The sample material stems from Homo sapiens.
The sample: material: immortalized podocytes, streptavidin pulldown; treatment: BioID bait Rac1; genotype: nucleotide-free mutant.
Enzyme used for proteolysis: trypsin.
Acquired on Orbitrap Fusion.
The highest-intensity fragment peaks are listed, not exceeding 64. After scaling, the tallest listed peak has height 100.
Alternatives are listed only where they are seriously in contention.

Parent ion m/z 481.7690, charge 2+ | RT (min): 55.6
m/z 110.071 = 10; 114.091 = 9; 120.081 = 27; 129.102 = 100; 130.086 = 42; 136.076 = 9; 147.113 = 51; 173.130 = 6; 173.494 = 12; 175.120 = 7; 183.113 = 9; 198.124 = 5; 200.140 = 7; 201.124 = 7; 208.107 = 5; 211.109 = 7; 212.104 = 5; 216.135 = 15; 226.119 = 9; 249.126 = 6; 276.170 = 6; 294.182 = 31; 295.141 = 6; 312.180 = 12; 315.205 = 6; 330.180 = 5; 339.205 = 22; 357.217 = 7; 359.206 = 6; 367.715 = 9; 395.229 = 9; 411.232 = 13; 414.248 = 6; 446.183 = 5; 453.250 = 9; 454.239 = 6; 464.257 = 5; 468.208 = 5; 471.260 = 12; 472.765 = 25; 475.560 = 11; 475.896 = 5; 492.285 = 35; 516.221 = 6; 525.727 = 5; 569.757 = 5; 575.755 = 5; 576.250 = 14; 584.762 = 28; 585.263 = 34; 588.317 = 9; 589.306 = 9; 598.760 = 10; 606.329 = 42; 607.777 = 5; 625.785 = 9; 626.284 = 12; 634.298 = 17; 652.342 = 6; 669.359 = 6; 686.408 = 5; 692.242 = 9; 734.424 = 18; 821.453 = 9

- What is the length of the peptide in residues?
  8 residues in total.

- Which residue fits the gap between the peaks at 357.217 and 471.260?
  The match is asparagine (N): gap 114.043, residue mass 114.043.

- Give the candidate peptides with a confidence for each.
  [Formyl]-ISKNPTFK [0.90]

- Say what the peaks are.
  114.091 -> a1 | 120.081 -> Imm-F | 129.102 -> y1-H2O | 130.086 -> y1-NH3 | 147.113 -> y1 | 198.124 -> internal SK-H2O | 201.124 -> a2 | 211.109 -> b2-H2O | 212.104 -> internal NP | 216.135 -> internal SK | 249.126 -> internal TF | 276.170 -> y2-H2O | 294.182 -> y2 | 330.180 -> internal SKN | 339.205 -> b3-H2O | 357.217 -> b3 | 359.206 -> y6-NH3++ | 367.715 -> y6++ | 395.229 -> y3 | 411.232 -> y7++ | 453.250 -> b4-H2O | 471.260 -> b4 | 472.765 -> p-H2O++ | 492.285 -> y4 | 588.317 -> y5-H2O | 589.306 -> y5-NH3 | 606.329 -> y5 | 669.359 -> b6 | 734.424 -> y6 | 821.453 -> y7

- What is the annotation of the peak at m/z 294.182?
  m/z 294.182 is labelled y2, which refers to the last 2 residues (FK), charge 1+.